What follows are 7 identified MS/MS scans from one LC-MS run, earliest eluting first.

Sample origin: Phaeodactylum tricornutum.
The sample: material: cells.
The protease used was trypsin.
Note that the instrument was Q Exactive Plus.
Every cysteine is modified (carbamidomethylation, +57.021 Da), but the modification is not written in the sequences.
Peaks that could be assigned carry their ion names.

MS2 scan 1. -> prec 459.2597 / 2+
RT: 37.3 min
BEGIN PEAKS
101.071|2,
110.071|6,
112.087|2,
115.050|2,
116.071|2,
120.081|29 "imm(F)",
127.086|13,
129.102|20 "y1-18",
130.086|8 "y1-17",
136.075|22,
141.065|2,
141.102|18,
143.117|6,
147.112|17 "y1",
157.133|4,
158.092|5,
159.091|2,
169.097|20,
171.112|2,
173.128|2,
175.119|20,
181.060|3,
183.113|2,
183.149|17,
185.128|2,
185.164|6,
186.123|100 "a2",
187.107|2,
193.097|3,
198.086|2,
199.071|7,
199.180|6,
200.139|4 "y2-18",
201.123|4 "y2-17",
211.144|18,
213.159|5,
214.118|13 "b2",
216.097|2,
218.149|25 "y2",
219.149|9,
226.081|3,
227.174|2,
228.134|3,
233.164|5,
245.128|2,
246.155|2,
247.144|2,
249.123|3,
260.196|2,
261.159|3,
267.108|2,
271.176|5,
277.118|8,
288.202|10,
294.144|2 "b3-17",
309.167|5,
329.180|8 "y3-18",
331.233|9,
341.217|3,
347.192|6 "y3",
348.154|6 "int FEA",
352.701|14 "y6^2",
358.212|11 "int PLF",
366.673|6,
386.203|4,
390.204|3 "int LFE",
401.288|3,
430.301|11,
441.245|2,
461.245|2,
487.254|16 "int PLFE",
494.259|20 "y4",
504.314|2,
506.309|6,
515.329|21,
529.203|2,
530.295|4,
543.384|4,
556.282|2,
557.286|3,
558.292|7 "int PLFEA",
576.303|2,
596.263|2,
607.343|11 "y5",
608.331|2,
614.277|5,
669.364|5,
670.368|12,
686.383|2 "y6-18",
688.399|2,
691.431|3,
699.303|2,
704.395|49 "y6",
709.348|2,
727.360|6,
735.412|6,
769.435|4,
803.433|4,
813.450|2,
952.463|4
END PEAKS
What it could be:
  NVPLFEAK | near certain, 99%

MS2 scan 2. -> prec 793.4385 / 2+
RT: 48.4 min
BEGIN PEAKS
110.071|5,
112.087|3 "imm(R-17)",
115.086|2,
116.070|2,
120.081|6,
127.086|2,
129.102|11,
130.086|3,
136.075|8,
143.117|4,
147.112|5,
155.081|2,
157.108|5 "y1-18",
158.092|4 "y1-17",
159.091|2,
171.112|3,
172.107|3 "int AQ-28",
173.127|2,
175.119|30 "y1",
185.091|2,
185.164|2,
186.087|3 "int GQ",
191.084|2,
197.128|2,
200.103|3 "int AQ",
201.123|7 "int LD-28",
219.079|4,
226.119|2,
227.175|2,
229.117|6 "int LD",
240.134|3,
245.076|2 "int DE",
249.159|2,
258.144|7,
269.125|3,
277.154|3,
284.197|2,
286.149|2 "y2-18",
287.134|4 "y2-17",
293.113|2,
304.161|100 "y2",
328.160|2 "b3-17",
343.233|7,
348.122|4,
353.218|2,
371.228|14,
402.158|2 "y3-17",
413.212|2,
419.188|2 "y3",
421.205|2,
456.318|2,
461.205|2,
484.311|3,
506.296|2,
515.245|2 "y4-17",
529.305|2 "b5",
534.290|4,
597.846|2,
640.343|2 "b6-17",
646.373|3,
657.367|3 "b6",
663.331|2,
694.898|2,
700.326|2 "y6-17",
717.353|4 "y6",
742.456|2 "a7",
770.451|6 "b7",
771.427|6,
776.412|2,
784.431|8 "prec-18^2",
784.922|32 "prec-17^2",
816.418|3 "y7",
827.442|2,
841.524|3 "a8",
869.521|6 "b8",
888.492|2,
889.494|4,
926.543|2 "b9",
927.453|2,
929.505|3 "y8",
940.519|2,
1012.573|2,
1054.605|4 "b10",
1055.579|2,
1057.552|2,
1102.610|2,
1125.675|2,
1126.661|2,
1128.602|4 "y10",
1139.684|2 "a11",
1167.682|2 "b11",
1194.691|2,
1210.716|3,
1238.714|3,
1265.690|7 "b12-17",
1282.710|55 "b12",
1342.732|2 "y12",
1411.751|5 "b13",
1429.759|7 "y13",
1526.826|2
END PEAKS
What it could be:
  RSTIAQLVGQLDER | near certain, 99%

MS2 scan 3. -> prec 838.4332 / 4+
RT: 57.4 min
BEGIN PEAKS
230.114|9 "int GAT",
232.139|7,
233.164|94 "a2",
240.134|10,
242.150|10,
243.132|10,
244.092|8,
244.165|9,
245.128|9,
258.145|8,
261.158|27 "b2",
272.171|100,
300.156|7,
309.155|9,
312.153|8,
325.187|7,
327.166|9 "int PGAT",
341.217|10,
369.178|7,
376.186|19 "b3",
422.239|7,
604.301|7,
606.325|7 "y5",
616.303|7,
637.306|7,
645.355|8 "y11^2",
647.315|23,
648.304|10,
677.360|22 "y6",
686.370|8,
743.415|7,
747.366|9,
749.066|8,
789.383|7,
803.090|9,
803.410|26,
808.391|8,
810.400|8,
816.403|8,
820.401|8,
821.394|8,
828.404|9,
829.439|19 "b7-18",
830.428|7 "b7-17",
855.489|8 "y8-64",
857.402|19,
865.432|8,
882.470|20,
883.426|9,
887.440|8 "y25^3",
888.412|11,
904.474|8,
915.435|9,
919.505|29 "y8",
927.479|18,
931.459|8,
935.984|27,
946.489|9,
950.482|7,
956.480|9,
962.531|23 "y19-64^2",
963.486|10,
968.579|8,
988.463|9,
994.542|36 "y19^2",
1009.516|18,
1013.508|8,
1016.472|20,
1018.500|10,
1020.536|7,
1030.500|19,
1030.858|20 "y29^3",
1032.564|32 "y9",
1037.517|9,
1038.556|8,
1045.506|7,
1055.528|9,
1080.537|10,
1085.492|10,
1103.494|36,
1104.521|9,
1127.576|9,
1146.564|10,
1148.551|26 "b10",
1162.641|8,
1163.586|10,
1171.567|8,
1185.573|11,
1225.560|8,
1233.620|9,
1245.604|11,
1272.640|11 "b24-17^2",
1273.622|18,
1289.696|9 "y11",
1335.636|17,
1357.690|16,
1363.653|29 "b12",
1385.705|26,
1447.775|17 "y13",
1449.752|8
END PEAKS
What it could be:
  IFDTTLRDGEQSPGATLTSAEKLEIAQM[Oxidation]LAK | very likely, 90%

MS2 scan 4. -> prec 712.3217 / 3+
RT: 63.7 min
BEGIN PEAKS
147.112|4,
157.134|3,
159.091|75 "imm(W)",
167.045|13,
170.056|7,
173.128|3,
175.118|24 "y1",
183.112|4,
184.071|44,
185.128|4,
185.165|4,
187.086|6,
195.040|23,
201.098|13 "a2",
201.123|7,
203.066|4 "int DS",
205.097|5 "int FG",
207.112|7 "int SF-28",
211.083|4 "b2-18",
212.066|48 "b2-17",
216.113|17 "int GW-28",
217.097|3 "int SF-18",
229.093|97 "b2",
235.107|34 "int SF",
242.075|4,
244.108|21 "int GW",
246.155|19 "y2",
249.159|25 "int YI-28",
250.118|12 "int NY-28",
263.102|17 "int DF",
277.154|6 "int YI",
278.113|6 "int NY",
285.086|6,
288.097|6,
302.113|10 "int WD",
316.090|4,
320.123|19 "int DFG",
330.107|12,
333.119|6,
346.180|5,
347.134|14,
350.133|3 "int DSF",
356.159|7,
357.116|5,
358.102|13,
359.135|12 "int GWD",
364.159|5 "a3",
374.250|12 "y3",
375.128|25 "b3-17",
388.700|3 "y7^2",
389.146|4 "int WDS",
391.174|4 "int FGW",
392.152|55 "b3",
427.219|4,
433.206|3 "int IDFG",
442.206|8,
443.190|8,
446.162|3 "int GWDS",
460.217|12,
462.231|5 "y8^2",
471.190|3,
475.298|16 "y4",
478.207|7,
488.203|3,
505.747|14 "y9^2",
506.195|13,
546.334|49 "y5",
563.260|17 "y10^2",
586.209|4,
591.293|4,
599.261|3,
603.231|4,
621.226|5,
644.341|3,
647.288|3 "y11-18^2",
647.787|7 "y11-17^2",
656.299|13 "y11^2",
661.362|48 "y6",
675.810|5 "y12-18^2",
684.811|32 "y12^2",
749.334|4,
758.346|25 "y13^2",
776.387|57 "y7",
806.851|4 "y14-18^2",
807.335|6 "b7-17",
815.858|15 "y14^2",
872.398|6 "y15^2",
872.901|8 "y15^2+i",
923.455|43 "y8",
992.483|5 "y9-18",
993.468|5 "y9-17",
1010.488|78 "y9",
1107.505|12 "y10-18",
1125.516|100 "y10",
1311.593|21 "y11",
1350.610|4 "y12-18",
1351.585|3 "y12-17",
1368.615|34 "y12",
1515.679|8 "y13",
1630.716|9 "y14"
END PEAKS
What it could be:
  NNYIDFGWDSFDDATKAR | near certain, 99%

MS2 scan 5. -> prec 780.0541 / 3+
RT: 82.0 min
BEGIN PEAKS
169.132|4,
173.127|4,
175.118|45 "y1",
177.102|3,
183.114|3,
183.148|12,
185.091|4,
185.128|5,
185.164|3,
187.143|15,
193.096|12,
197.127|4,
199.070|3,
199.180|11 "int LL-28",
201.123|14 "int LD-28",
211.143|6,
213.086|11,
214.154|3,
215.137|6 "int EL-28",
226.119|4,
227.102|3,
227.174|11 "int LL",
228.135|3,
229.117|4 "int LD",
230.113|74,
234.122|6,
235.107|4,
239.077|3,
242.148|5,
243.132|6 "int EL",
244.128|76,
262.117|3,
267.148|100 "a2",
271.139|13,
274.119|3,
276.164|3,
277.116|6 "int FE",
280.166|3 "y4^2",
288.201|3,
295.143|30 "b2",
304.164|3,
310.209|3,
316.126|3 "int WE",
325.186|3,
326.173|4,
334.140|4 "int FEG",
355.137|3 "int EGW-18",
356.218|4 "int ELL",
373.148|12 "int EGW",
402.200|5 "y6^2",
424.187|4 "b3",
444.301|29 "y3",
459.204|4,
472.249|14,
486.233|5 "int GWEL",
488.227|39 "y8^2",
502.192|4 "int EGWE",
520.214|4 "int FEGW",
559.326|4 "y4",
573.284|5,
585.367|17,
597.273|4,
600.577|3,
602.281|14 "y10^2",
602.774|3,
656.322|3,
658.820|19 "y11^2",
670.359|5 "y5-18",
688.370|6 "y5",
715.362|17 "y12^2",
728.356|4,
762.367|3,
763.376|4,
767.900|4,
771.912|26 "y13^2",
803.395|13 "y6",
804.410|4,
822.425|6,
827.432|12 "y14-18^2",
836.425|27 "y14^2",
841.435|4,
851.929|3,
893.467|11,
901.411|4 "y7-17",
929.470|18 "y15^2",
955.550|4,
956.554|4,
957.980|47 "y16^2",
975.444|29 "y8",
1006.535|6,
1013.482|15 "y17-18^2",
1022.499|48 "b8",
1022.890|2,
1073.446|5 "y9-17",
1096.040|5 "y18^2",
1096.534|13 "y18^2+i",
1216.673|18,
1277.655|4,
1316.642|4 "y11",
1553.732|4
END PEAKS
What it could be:
  FFEGWELLLLDGDDEDIRR | near certain, 99%

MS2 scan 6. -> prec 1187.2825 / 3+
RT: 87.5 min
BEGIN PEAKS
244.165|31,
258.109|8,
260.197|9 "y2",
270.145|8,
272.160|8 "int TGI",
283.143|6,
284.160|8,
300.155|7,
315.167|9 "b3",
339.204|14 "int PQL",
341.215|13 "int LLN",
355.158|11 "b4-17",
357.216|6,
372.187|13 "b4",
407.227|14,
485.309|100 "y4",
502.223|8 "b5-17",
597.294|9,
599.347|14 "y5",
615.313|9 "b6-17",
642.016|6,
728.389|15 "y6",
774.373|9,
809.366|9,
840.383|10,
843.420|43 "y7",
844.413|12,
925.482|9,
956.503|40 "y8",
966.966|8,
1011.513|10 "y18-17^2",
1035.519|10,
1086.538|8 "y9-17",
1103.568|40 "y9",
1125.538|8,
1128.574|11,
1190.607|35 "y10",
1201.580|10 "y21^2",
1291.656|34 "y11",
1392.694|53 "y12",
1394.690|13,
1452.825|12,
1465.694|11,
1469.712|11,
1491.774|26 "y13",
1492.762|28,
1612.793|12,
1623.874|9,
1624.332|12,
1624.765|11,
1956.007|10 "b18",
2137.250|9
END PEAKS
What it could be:
  TNVGFLLNVLSHPEFETGIVTTSFIDENPQLK | very likely, 90%

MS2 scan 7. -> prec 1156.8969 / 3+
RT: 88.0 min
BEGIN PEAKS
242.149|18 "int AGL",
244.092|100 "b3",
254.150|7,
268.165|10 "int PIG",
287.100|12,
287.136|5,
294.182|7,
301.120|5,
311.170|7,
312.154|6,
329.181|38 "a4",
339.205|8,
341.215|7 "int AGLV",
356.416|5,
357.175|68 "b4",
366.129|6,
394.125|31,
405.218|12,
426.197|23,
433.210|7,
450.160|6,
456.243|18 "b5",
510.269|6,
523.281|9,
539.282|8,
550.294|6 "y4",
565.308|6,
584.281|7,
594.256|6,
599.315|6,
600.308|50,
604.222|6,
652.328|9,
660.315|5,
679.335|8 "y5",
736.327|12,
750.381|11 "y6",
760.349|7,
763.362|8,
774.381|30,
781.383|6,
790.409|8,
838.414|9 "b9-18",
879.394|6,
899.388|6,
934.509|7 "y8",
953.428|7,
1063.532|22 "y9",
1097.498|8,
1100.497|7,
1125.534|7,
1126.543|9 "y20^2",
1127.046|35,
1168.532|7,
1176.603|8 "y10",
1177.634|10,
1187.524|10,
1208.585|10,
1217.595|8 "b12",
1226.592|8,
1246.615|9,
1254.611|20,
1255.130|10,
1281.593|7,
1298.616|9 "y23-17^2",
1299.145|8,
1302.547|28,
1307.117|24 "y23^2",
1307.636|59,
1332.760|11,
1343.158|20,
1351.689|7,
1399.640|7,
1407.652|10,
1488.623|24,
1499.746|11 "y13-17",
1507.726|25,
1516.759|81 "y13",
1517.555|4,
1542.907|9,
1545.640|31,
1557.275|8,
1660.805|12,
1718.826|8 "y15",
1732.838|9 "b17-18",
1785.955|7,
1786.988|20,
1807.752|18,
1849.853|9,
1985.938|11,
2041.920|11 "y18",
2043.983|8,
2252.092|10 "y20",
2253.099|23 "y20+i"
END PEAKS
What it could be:
  DAGLVSIEAPTYPIGHESDPNEIEALAEFLDR | very likely, 90%